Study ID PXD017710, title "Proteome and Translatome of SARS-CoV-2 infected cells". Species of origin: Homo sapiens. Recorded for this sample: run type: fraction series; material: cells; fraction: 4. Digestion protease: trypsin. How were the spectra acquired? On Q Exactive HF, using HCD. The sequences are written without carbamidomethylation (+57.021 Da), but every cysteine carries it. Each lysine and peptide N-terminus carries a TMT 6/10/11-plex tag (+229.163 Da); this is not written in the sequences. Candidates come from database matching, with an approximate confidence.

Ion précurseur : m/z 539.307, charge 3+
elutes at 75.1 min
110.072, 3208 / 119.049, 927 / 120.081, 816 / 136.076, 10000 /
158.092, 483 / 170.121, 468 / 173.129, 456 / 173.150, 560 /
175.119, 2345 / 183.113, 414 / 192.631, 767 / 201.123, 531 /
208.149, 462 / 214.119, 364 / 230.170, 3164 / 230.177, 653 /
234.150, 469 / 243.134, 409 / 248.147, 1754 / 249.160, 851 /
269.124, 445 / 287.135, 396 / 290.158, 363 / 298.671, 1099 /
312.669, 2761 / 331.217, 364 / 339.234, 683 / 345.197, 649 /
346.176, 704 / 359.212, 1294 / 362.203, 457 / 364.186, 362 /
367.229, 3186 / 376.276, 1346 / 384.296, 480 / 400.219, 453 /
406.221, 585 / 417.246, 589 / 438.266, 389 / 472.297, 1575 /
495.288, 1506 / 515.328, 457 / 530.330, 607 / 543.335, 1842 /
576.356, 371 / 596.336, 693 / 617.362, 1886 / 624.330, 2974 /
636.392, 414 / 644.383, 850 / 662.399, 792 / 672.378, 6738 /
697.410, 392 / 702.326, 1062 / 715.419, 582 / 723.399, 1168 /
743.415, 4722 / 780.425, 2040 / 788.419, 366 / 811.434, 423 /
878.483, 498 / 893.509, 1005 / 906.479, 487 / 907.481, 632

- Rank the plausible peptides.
  HQEVLYSLLER
Chance of being right: 99%
Close rivals: none found

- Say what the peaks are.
  175.119: y1 +R, 417.246: y3 +LE, 530.330: y4 +L, 617.362: y5 +S, 780.425: y6 +Y, 893.509: y7 +L, 367.229: b1 +H, 495.288: b2 +Q, 248.147: b2++, 624.330: b3 +E, 312.669: b3++, 723.399: b4 +V, 362.203: b4++, 158.092: y1-NH3, 287.135: y2-NH3, 400.219: y3-NH3, 339.234: a1, 596.336: a3, 173.129: internal-SL-CO, 183.113: internal-SL-H2O, 201.123: internal-SL, 243.134: internal-LE, 346.176: internal-LYS-H2O, 364.186: internal-LYS, 110.072: imm(H), 136.076: imm(Y), 230.170: intact tag

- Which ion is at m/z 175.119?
  m/z 175.119 = y1; the last residue (R), charge 1+.

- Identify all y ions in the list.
  y1, y3, y4, y5, y6 and y7.

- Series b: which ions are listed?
  b1, b2, b3 and b4.